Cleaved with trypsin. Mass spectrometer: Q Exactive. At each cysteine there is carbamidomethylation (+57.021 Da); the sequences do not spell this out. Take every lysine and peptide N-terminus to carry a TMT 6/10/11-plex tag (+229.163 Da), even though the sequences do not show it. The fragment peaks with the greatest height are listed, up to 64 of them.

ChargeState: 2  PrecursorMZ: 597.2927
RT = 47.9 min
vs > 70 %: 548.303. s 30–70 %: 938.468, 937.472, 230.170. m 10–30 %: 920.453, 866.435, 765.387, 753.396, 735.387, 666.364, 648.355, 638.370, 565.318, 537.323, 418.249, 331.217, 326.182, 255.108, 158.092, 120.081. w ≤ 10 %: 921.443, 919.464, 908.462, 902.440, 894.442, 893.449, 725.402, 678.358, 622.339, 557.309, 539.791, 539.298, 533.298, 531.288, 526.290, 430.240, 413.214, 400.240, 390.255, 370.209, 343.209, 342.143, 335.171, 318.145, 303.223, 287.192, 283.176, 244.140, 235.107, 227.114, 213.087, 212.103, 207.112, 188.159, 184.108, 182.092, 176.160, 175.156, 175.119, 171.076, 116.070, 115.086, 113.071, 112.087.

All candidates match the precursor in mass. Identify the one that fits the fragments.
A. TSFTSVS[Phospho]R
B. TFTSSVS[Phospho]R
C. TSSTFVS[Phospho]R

A: TSFTSVS[Phospho]R. b and y ions with a match: 6 for A, 4 for B and 4 for C.

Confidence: 99%
Peak identities: y1 175.12, b1 331.22, b2 418.25, b3 565.32, b4 666.36, b5 753.40, y1-NH3 158.09, y2-H3PO4 244.14, y3-H3PO4 343.21, y4-H3PO4 430.24, y5-H3PO4 531.29, y6-H3PO4 678.36, y7-H3PO4 765.39, b2-H2O 400.24, b4-H2O 648.36, b5-H2O 735.39, a1 303.22, a2 390.26, a3 537.32, a4 638.37, a5 725.40, precursor-H3PO4++ 548.30, internal SF-CO 207.11, internal SF 235.11, immonium R-NH3 112.09, immonium F 120.08, intact tag 230.17